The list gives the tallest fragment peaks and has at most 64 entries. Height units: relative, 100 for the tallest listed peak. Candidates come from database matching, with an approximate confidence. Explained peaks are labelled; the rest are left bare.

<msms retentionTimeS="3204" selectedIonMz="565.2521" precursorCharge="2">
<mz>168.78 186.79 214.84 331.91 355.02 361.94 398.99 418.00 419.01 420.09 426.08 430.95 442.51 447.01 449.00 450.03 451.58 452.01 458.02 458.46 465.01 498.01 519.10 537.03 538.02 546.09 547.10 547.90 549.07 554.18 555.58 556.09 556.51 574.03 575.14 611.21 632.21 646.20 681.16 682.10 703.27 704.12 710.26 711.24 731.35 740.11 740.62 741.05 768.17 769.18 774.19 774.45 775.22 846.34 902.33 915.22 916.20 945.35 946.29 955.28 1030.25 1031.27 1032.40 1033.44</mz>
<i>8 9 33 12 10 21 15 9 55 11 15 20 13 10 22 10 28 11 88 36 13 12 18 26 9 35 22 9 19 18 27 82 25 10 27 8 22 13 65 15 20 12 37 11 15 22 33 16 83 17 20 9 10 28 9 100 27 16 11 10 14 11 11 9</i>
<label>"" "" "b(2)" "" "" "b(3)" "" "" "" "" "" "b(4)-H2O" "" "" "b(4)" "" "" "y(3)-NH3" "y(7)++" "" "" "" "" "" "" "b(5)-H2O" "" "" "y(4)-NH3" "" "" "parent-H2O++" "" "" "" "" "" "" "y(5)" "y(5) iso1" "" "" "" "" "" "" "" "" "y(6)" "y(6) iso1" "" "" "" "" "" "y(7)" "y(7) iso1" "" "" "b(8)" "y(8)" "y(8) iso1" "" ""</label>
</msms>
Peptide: VDFSDPYMR, 98%
Mods: none; Chemical formula: C50H72N12O16S; Calculated monoisotopic mass: 1128.4910 Da; Matched intensity: 46%; Cleavages seen: 5 of 8; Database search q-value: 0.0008; Precursor neutral mass: 1128.490 Da

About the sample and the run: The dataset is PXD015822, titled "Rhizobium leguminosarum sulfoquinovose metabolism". The origin of the sample is Rhizobium cf. leguminosarum. Conditions of this sample: material: whole cell lysate; treatment: sulfoquinovose. The sample was digested using trypsin. Acquisition: CID on LTQ Orbitrap Elite. MS2 resolution: low (0.5 m/z tolerance).